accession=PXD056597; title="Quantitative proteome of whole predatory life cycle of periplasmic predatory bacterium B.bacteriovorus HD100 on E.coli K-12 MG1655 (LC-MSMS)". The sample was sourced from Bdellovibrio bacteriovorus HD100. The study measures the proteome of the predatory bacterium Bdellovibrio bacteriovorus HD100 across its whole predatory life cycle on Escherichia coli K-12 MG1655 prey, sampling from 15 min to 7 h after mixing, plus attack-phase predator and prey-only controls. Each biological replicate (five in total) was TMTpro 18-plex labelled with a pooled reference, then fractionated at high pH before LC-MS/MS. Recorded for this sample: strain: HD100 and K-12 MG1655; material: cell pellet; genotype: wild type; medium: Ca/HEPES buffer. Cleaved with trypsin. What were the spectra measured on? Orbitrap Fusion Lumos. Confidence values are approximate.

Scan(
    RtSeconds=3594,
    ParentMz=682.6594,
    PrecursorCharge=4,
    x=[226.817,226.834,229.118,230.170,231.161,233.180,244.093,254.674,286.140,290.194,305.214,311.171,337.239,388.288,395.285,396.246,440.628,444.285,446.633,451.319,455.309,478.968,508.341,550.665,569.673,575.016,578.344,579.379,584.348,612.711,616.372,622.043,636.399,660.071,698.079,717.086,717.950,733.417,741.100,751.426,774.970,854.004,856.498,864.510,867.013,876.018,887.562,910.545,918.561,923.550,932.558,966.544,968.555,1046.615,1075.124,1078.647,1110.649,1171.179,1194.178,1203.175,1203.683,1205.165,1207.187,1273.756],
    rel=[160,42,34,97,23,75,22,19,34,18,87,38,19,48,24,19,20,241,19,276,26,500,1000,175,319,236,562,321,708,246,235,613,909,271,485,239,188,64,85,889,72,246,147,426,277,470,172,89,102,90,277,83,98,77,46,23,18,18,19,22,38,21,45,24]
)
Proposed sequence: (+304.21)-RIVVDK(+304.21)DNTTIIDGAGK(+304.21) - firm, 99%
Modified residues: a TMTpro tag on the N-terminus, a TMTpro tag on K6 and a TMTpro tag on K17
Formula: C101[13C]21H210N26[15N]6O36
Monoisotopic mass: 2726.6112 Da
Intensity explained: 72%
Protein match: Chaperonin GroEL (groEL, Q6MRI1)
Position in protein: 321-337
Organism: Bdellovibrio bacteriovorus
Observed mass: 2726.608 Da
Order not shown by the fragments: I2-V3, V4-D5
Peak annotations:
  508.34 y2
  636.40 y4
  751.43 y5
  584.35 b10+++
  622.04 b11+++
  478.97 b7+++
  698.08 b13+++
  876.02 b10++
  864.51 y6
  579.38 y3
  867.01 b10-H2O++
  932.56 b11++
  451.32 y1
  444.29 b5++
  717.09 b14+++
  717.95 b7++
  550.67 b9+++
  887.56 b5
  923.55 b11-H2O++
  305.21 cleaved tag
  1046.62 b13++
  774.97 b8++
  733.42 y5-H2O
  1075.12 b14++
  229.12 internal ID
  286.14 internal IDG
  1078.65 y8
  231.16 b1++
  244.09 internal DGA
  440.63 b6+++
  254.67 y2++
  337.24 b3++
  290.19 y3++
  1110.65 b15++